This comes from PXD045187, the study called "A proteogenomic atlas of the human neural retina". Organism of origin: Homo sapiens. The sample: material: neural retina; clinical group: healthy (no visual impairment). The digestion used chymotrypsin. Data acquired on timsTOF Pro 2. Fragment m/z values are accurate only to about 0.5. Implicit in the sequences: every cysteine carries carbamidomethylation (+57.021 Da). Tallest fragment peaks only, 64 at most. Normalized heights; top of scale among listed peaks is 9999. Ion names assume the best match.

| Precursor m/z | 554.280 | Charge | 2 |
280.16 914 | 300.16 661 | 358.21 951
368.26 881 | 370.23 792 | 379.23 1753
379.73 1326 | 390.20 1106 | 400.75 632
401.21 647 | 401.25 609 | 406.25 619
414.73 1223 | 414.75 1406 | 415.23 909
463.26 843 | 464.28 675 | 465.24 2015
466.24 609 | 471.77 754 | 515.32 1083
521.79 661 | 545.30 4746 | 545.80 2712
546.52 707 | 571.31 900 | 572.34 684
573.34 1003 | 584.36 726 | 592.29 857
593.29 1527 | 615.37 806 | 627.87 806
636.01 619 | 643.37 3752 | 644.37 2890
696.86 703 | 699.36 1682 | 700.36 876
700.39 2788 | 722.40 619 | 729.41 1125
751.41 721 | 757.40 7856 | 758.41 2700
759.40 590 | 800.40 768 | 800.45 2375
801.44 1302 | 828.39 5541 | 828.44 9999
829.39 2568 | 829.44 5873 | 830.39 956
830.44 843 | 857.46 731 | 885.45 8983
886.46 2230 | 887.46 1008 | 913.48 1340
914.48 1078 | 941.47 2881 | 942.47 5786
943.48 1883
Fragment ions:
mz,ion
280.16,y3 +GGF
465.24,y6 +GGA
593.29,y8 +GA
515.32,b5
572.34,b6 +G
643.37,b7 +A
700.39,b8 +G
757.40,b9 +G
828.44,b10 +A
885.45,b11 +G
942.47,b12 +G
471.77,b12++
390.20,y5-H2O
615.37,a7
729.41,a9
800.45,a10
857.46,a11
545.30,prec-H2O++
466.24,y6 13C
758.41,b9 13C
829.39,b10 13C
886.46,b11 13C
943.48,b12 13C
Peptide call: SARLSGAGGAGGF, probability 0.99
Modifications: none | Molecular formula: C46H74N16O16 | Bonds covered: 8 of 12 | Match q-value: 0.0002 | Source protein: Alpha-internexin (INA, Q16352) | Protein positions: 26-38 | Protein's organism: Homo sapiens